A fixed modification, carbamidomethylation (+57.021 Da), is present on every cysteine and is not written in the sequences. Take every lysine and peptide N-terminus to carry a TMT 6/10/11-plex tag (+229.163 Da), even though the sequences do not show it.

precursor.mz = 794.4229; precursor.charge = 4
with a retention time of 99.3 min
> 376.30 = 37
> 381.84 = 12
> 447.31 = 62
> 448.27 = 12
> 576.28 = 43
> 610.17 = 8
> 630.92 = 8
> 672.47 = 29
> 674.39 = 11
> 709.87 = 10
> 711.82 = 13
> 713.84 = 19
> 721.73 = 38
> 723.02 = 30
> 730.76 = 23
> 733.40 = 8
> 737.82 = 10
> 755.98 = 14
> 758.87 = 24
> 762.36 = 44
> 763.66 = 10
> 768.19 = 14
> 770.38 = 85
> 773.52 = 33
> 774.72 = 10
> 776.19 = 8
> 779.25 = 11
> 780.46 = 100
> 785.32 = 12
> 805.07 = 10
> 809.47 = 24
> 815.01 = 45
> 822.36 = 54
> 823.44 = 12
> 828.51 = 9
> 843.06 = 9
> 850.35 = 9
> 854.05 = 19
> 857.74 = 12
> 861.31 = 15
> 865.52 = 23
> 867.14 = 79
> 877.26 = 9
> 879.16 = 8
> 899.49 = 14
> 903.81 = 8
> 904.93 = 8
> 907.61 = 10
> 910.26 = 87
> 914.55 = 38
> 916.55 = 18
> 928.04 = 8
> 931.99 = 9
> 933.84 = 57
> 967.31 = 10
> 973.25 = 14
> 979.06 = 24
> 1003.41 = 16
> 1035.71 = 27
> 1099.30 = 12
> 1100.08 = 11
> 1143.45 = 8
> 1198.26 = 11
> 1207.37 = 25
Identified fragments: {"y1 +K": 376.30, "y2 +A": 447.31, "y3 +E": 576.28, "y4 +W": 762.36, "y4(2+)": 381.84, "y9(2+)": 674.39, "y10(2+) +A": 709.87, "y12(2+) +AQ": 809.47, "y14(2+) +TL": 916.55, "y15(2+) +L": 973.25, "b12(2+)": 723.02, "b13(2+) +L": 779.25, "b14(2+) +A": 815.01, "b15(2+) +Q": 879.16, "b16(2+) +A": 914.55, "b17(2+) +E": 979.06, "b18(2+) +L": 1035.71, "b20(2+) +QS": 1143.45, "b21(2+) +Q": 1207.37, "b13-18(2+)": 770.38, "b21-18(2+)": 1198.26, "y2 isotope": 448.27}
Possible peptides:
#1 VSTDQAAAEQLTLAQAELQSQWEAK	99%
PTMs: only the fixed ones
Molecular formula: C132[13C]8H226N34[15N]2O47
Cleavages seen: 14 of 24
Source protein: FK506-binding protein 15 (Fkbp15, Q6P9Q6)
Protein positions: 782-806

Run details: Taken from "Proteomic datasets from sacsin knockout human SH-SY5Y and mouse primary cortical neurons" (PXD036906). Source organism: Mus musculus. Protein cleavage by trypsin. The method of fragmentation was CID. The fragment scans are low resolution (about ±0.5 m/z).